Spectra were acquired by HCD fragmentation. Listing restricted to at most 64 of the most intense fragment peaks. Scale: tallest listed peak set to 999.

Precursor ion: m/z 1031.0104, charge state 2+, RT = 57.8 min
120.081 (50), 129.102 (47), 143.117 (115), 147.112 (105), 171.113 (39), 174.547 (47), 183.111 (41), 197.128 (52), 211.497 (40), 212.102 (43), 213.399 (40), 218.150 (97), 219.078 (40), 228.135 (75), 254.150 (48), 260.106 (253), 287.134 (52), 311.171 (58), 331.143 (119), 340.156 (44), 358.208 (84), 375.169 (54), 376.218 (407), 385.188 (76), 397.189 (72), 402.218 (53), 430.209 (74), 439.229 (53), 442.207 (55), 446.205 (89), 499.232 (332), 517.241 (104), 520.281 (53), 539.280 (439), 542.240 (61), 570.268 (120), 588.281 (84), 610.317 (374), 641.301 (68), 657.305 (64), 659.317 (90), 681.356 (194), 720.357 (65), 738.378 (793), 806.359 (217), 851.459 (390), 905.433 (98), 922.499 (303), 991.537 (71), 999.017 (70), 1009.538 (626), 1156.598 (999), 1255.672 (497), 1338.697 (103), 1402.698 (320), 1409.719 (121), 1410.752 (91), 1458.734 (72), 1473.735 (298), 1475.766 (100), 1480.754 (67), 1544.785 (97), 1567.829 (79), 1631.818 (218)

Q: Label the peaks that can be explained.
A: 147.11 y1 +K | 218.15 y2 +A | 376.22 y4 +GT | 539.28 y5 +Y | 610.32 y6 +A | 681.36 y7 +A | 738.38 y8 +G | 851.46 y9 +L | 922.50 y10 +A | 1009.54 y11 +S | 1156.60 y12 +F | 1255.67 y13 +V | 1402.70 y14 +M[+15.9949] | 1473.74 y15 +A | 1544.79 y16 +A | 1631.82 y17 +S | 171.11 b2 +AV | 430.21 b5 +MGA | 517.24 b6 +S | 588.28 b7 +A | 659.32 b8 +A | 806.36 b9 +M[+15.9949] | 905.43 b10 +V | 129.10 y1-H2O | 358.21 y4-H2O | 720.36 y8-H2O | 991.54 y11-H2O | 1338.70 y14-CH4SO | 499.23 b6-H2O | 570.27 b7-H2O | 641.30 b8-H2O | 1458.73 b17-CH4SO | 143.12 a2 | 402.22 a5 | 999.02 p-CH4SO++ | 219.08 int AM[+15.9949] | 260.11 int MGA | 287.13 int GASA | 120.08 immonium F

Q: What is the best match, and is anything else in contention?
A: AVMGASAAM[+15.9949]VFSALGAAYGTAK
Conf.: 99%
Not ruled out: none